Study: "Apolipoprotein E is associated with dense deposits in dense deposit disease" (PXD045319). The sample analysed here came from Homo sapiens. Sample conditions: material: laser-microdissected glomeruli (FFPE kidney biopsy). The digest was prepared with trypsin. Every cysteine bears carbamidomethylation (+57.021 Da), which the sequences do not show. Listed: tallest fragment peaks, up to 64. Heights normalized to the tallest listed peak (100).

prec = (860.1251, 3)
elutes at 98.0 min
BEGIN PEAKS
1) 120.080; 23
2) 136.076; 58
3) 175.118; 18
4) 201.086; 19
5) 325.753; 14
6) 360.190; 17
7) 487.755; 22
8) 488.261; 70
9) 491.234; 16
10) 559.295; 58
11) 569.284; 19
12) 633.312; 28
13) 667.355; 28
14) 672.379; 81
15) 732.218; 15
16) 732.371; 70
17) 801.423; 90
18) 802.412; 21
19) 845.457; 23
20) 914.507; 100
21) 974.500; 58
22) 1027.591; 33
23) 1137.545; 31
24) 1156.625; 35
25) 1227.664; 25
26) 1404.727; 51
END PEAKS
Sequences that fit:
1. PVYMAAVLEYLTAEILELAGNAAR - almost certain, 99%
Modified residues: none
Theoretical neutral mass: 2577.3513 Da
Precursor mass error: +0.9 ppm
Explained intensity: 86%
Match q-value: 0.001
Observed mass: 2577.353 Da
Stretches of unproven order: P1-Y3, L11-T12, G20-A23
Fragment matches: y9 914.507, y8 801.423, y7 672.379, y5 488.261, b7 732.371, y6 559.295, b9 974.500, Y immonium 136.076, b13-18 1404.727, y11 1156.625, y10 1027.591, b10 1137.545, b6 633.312, y12 1227.664, b8 845.457, int(AE) 201.086, y1 175.118, b3 360.190, b4 491.234